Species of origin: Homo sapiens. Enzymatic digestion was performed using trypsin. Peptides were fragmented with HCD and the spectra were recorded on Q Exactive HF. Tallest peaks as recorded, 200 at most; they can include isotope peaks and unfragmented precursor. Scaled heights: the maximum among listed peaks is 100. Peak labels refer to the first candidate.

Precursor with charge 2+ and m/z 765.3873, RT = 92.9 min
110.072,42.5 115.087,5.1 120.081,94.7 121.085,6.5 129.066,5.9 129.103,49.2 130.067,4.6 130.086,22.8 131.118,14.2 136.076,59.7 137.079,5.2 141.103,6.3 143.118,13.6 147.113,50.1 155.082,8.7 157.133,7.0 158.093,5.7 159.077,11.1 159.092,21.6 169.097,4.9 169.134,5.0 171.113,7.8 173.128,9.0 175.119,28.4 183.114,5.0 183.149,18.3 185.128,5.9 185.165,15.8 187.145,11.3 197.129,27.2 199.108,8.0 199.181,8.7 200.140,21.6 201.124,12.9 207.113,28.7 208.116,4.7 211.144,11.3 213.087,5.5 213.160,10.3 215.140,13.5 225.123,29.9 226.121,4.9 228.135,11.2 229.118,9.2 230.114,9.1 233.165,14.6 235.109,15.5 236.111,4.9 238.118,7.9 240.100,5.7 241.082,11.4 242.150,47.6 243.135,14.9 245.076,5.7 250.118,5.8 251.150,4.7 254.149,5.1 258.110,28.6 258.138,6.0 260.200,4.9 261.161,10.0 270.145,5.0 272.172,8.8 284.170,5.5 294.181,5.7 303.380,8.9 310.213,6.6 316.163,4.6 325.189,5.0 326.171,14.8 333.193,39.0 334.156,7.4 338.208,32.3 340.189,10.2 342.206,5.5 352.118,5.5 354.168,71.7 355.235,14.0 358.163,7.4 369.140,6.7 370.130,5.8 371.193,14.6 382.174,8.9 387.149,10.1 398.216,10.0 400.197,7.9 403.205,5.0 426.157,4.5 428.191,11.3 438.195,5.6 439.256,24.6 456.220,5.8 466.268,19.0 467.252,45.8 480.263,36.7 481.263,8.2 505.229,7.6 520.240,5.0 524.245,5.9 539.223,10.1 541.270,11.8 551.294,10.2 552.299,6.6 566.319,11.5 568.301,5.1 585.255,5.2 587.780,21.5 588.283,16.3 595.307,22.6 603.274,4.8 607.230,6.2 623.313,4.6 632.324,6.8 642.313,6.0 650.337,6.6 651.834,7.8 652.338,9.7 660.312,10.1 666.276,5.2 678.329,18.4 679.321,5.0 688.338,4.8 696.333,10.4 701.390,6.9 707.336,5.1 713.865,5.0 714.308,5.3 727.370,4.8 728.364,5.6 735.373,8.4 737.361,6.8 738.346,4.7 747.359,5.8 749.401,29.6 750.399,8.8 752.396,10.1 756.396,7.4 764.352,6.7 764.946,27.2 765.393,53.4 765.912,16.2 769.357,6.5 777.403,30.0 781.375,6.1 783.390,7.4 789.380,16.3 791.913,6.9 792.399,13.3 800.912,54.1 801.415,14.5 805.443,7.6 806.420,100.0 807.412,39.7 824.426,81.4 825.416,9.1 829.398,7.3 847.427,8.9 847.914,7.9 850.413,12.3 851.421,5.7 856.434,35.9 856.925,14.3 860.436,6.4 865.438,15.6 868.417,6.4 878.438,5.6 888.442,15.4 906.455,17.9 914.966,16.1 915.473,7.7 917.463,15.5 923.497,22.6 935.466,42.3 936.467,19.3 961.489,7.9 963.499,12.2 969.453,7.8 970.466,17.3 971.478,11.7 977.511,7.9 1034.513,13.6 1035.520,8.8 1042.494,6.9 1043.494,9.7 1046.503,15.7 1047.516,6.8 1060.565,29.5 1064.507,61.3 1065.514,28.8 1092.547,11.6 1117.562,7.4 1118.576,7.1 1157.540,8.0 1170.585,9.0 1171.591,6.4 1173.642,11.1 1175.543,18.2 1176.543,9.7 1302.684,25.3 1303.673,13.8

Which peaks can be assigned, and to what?
806.420	y(7)
120.081	immonium F
1064.507	y(9)
147.113	y(1)
129.103	y(1)-H2O
935.466	y(8)
333.193	y(2)
480.263	y(3)
338.208	b(3)
225.123	b(2)
749.401	y(6)
1065.514	y(9) isotope
207.113	b(2)-H2O
197.129	a(2)
130.086	y(1)-NH3
595.307	b(5)
159.092	immonium W
587.780	y(10)-H2O^2+
936.467	y(8) isotope
466.268	b(4)
1175.543	y(10)-NH3
588.283	y(10)-H2O^2+ isotope
1046.503	y(9)-H2O
917.463	y(8)-H2O
371.193	int. LQE
355.235	int. ILQ
551.294	y(4)
387.149	int. QEE
1176.543	y(10)-NH3 isotope
750.399	y(6) isotope
481.263	y(3) isotope
369.140	int. QEE-H2O
310.213	a(3)
552.299	y(4) isotope
121.085	immonium F isotope
781.375	b(7)
524.245	y(9)-NH3^2+
878.438	b(8)
270.145	int. PTA
208.116	b(2)-H2O isotope
316.163	y(2)-NH3

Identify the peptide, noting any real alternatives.
[Gln->pyro-Glu]-QILQEEGPTAFWK - 0.99

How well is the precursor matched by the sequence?
Referenced to the computed m/z of 765.3854, the error is +2.5 ppm.

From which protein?
Mitochondrial thiamine pyrophosphate carrier (SLC25A19, Q9HC21), residues 68 to 80.

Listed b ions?
b2, b3, b4, b5, b7 and b8.

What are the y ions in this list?
y1, y2, y3, y4, y6, y7, y8 and y9.